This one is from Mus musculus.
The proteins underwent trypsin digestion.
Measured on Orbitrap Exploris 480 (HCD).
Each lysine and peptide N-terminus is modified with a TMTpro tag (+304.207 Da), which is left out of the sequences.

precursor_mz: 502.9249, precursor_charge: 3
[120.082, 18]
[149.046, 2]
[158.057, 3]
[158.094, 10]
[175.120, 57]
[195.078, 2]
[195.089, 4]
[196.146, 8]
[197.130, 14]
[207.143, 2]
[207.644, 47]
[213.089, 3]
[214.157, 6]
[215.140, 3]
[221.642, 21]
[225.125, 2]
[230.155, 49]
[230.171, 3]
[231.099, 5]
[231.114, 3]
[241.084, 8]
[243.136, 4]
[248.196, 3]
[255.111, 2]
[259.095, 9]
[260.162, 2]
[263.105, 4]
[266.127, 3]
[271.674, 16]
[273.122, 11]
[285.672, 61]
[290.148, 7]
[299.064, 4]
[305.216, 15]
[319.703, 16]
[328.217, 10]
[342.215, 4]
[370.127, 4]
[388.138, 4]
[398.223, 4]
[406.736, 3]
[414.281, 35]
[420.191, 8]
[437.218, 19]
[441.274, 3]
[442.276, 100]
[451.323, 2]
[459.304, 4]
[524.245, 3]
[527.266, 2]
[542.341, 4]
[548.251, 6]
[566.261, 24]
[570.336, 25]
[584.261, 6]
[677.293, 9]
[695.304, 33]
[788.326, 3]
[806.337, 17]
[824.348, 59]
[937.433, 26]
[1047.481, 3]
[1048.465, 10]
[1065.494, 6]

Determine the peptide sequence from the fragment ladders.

The precursor sits at m/z 502.9249 with charge 3+, so the neutral mass is 1505.753 Da.

From a start of water plus a proton (19.018), the y ions read from the C-terminal end:
y1 175.120: +156.102 = R
y2 290.148: +115.028 = D
y3 437.218: +147.070 = F
y4 566.261: +129.043 = E
y5 695.304: +129.043 = E
y6 824.348: +129.044 = E
y7 937.433: +113.085 = L/I
y8 1065.494: +128.061 = Q
Mass difference, last y ion to MH+: 441.27 = H with the terminal +304.21

With a proton (1.007) as the starting point, the b ladder from the N-terminus reads:
b1 442.276: +441.269 = H with the terminal +304.21
b2 570.336: +128.060 = Q

This spectrum was matched to HQIEEEFDR, which has a computed mass of 1505.744 Da. These steps cannot tell L from I.

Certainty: 99%
Fragment ions: imm(F) (120.08); y1-17 (158.09); y1 (175.12); IE-28 internal (215.14); b1^2 (221.64); IE-18 internal (225.13); EE-28 internal (231.10); EE-18 internal (241.08); IE internal (243.14); EE internal (259.10); FD internal (263.11); y2-17 (273.12); b2^2 (285.67); y2 (290.15); whole tag (305.22); b3^2 (342.22); EEE-18 internal (370.13); EEE internal (388.14); b4-17^2 (398.22); b4^2 (406.74); a1 (414.28); y3-17 (420.19); y3 (437.22); b1 (442.28); y8-18^2 (524.25); b6-17^2 (527.27); a2 (542.34); y4-18 (548.25); y4 (566.26); b2 (570.34); y5-18 (677.29); y5 (695.30); y6-18 (806.34); y6 (824.35); y7 (937.43); y8-18 (1047.48); y8-17 (1048.47); y8 (1065.49)